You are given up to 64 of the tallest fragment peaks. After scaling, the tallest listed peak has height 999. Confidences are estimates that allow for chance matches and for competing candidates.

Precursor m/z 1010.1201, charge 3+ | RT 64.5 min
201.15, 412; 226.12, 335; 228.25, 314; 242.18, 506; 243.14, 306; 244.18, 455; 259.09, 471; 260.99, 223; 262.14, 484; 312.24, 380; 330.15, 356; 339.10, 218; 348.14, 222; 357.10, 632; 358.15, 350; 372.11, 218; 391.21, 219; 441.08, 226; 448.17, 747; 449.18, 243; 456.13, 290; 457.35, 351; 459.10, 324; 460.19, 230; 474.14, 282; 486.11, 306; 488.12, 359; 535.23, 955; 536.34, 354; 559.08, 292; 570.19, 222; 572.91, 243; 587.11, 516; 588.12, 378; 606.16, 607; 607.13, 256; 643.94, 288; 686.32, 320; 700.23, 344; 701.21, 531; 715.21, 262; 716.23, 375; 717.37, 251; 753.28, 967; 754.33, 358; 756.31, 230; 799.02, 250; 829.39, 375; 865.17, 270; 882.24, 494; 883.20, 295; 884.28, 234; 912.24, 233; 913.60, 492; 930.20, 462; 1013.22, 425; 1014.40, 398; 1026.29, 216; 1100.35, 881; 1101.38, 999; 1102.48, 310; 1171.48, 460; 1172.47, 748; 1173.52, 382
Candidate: LQDMVQNTIENIEEAEASMEFASGEDK [99%]
Formula: C125H198N32O51S2; Intensity explained: 55%; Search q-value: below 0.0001; Protein: Small, acid-soluble spore protein Tlp (tlp, Q45060); Organism: Bacillus subtilis
Matched peaks: 242.18 b(2), 262.14 y(2), 339.10 b(3)-18, 357.10 b(3), 391.21 y(3), 448.17 y(4), 449.18 y(4) iso1, 488.12 b(4), 535.23 y(5), 536.34 y(5) iso1, 570.19 b(5)-17, 587.11 b(5), 606.16 y(6), 607.13 y(6) iso1, 643.94 b(11)^2, 686.32 y(13)^2, 715.21 b(6), 753.28 y(7), 754.33 y(7) iso1, 829.39 b(7) or b(14)^2, 865.17 b(15)^2 or y(8)-17, 882.24 y(8), 883.20 y(8) iso1, 912.24 b(8)-18, 930.20 b(8), 1013.22 y(9), 1026.29 b(9)-17, 1100.35 y(10), 1171.48 y(11), 1172.47 b(10), 1173.52 b(10) iso1

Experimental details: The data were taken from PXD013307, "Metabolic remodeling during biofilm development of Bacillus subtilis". The sample was taken from Bacillus subtilis subsp. subtilis NCIB 3610 = ATCC 6051 = DSM 10. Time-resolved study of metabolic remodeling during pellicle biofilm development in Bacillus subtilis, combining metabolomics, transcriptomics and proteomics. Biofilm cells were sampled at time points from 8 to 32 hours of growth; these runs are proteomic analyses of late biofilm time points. The sample: strain: NCIB 3610; material: pellicle biofilm cells; time: 32 h. Proteins were proteolysed with trypsin. Ions fragmented via HCD. Expect fragment mass errors of up to 0.5 m/z.